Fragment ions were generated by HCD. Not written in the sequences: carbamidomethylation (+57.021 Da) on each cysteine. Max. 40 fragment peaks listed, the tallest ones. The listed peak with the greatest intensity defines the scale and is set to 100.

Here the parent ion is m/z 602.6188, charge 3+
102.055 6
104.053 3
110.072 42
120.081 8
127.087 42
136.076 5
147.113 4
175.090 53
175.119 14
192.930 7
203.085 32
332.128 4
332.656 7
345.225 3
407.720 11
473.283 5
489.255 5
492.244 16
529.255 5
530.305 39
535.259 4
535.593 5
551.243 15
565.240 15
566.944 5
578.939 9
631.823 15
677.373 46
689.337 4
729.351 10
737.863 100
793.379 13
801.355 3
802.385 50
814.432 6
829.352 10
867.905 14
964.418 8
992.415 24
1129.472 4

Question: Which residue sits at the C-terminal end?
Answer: R, arginine.

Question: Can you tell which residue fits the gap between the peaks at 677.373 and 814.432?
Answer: The gap amounts to 137.059; the matching residue is histidine (H) at residue mass 137.059.

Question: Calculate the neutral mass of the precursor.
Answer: Applying (m/z − 1.00728) × 3 yields 1804.835 Da.

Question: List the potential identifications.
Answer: AMEPDREYHFGQAVR (secure, 99%)

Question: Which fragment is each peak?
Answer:
mz,ion
102.055,imm E
104.053,imm M
110.072,imm H
120.081,imm F
136.076,imm Y
175.090,a2
175.119,y1
203.085,b2
332.128,b3
345.225,y3
407.720,y7++
473.283,y4
489.255,y8++
492.244,y12+++
530.305,y5
535.259,y13+++
535.593,y13+++ isotope
565.240,b9++
578.939,y14+++
631.823,y10++
677.373,y6
689.337,y11++
729.351,y12-NH3++
737.863,y12++
793.379,y13-H2O++
801.355,a7
802.385,y13++
814.432,y7
829.352,b7
867.905,y14++
964.418,a8
992.415,b8
1129.472,b9